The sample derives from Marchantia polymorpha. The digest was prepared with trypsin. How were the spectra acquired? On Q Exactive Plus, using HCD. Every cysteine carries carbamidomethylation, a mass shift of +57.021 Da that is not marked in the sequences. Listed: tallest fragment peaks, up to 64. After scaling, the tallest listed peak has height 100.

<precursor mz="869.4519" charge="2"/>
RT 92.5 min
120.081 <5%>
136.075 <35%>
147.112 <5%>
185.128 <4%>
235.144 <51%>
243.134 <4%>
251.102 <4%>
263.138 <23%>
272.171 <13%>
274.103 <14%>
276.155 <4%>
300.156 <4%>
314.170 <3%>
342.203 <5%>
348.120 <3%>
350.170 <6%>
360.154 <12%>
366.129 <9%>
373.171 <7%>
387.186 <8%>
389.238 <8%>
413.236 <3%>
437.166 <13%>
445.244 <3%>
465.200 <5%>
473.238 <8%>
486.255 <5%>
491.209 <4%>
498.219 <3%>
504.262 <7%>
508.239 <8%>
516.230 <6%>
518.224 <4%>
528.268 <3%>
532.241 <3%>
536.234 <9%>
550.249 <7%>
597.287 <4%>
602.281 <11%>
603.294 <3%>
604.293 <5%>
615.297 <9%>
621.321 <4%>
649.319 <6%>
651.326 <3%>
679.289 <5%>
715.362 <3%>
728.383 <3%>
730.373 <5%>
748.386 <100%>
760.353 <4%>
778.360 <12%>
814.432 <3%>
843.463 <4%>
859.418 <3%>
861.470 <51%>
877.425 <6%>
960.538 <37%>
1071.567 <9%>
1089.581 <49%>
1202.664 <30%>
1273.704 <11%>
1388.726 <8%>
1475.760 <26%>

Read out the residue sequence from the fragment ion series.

The uncharged mass of the precursor at m/z 869.4519 (2+) is 1736.889 Da.

Reading from the C-terminal end, the y series starts at water plus a proton (19.018):
y1 147.112: +128.094 = K
y2 276.155: +129.043 = E
y3 389.238: +113.083 = L/I
y4 504.262: +115.024 = D
y6 748.386: +244.124 = a gap consistent with F + P, or L/I + M
y7 861.470: +113.084 = L/I
y8 960.538: +99.068 = V
y9 1089.581: +129.043 = E
y10 1202.664: +113.083 = L/I
y11 1273.704: +71.040 = A
y12 1388.726: +115.022 = D
y13 1475.760: +87.034 = S
Beyond the last y ion, up to the whole peptide (MH+): 262.14 = a gap consistent with V + Y

With a proton (1.007) as the starting point, the b ladder from the N-terminus reads:
b2 263.138: +262.131 = a gap consistent with V + Y
b3 350.170: +87.032 = S
b4 465.200: +115.030 = D
b5 536.234: +71.034 = A
b6 649.319: +113.085 = L/I
b7 778.360: +129.041 = E
b8 877.425: +99.065 = V

These steps get as far as (262.131 Da)SDALEVL(244.124 Da)DLEK, leaving the gaps open. L is written for L/I.

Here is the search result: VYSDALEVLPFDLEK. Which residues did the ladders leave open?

VY accounts for the 262.131 gap (calc. 262.132).
PF accounts for the 244.124 gap (calc. 244.121).
Peptide mass: 1736.887 Da (calculated).

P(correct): 99%
Peak assignments: 120.081: imm F, 136.075: imm Y, 147.112: y1, 185.128: int. AL, 235.144: a2, 243.134: int. LE, 251.102: int. YS, 263.138: b2, 274.103: int. SDA, 276.155: y2, 300.156: int. DAL, 314.170: int. ALE, 342.203: int. LEV, 348.120: int. YSD-H2O, 350.170: b3, 360.154: int. PFD, 366.129: int. YSD, 387.186: int. SDAL, 389.238: y3, 413.236: int. ALEV, 437.166: int. YSDA, 465.200: b4, 473.238: int. LPFD, 486.255: y4-H2O, 504.262: y4, 508.239: a5, 518.224: b5-H2O, 536.234: b5, 602.281: int. PFDLE, 621.321: a6, 649.319: b6, 730.373: y6-H2O, 748.386: y6, 760.353: b7-H2O, 778.360: b7, 843.463: y7-H2O, 859.418: b8-H2O, 861.470: y7, 877.425: b8, 960.538: y8, 1071.567: y9-H2O, 1089.581: y9, 1202.664: y10, 1273.704: y11, 1388.726: y12, 1475.760: y13